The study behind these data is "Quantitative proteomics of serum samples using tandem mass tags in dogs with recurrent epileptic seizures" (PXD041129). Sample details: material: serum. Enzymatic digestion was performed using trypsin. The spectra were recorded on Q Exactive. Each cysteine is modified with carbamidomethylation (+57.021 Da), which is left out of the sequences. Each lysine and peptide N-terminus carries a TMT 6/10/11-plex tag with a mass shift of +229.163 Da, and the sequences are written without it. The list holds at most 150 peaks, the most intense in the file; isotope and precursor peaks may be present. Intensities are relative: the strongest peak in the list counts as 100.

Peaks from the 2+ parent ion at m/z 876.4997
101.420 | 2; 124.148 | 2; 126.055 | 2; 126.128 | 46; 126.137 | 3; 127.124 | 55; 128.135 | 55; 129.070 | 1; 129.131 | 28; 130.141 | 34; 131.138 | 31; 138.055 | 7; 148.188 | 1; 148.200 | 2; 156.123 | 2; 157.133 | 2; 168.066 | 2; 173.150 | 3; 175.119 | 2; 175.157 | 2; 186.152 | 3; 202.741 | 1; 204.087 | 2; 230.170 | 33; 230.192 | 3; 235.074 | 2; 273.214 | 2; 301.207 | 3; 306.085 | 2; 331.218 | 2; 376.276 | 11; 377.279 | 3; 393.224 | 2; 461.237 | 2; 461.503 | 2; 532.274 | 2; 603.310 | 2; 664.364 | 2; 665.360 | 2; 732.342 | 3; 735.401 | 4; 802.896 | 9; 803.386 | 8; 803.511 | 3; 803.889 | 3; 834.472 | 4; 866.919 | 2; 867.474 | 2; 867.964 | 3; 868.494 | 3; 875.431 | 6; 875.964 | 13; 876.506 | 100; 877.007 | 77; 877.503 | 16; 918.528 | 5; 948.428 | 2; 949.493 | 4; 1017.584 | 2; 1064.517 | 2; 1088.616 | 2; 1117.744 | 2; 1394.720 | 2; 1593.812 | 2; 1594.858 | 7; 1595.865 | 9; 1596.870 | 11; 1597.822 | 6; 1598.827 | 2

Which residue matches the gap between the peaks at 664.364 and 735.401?
A difference of 71.037 is observed; it matches alanine (A), residue mass 71.037.

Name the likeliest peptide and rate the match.
TKN(+0.98)DVACQK [0.99]

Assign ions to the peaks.
376.276 = y1 +K | 664.364 = y3 +CQ | 735.401 = y4 +A | 834.472 = y5 +V | 949.493 = y6 +D | 1064.517 = y7 +N(+0.98) | 331.218 = b1 +T | 803.511 = b3 +KN(+0.98) | 918.528 = b4 +D | 1017.584 = b5 +V | 1088.616 = b6 +A | 230.170 = cleaved tag | 126.128 = reporter | 126.137 = reporter | 127.124 = reporter | 128.135 = reporter | 129.131 = reporter | 130.141 = reporter | 131.138 = reporter | 377.279 = y1 M+1